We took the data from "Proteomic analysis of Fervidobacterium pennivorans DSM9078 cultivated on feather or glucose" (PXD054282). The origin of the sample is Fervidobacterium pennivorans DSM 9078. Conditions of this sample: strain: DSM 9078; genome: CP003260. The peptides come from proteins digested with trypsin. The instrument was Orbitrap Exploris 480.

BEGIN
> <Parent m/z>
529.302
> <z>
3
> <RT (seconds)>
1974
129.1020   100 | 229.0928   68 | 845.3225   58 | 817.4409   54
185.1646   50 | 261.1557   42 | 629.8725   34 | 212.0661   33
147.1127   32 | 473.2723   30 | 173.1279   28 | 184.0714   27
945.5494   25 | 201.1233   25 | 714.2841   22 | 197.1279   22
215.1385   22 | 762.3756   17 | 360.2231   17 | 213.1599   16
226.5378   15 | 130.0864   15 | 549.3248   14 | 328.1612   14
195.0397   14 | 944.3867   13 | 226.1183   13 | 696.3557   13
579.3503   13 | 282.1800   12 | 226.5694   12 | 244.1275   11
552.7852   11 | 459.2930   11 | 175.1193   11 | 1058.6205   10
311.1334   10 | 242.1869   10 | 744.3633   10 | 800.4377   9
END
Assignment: NNVTVIKGTAEVVNK
Probability: 99%
Formula: C68H120N20O23
Calculated monoisotopic mass: 1584.8835 Da
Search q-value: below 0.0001
Protein: Dihydrolipoyl dehydrogenase (Ferpe_0825, H9UBP8)
Position in protein: 104-118
Taxon: Fervidobacterium pennivorans
Observed mass: 1584.884 Da
Assigned peaks:
147.1127	y1
261.1557	y2
360.2231	y3
459.2930	y4
817.4409	y8
473.2723	y9++
1058.6205	y10
579.3503	y11++
629.8725	y12++
229.0928	b2
328.1612	b3
129.1020	y1-H2O
130.0864	y1-NH3
244.1275	y2-NH3
212.0661	b2-NH3
311.1334	b3-NH3
173.1279	int(VT-CO)
185.1646	int(VI-CO)
201.1233	int(VT)
213.1599	int(VI)
242.1869	int(IK)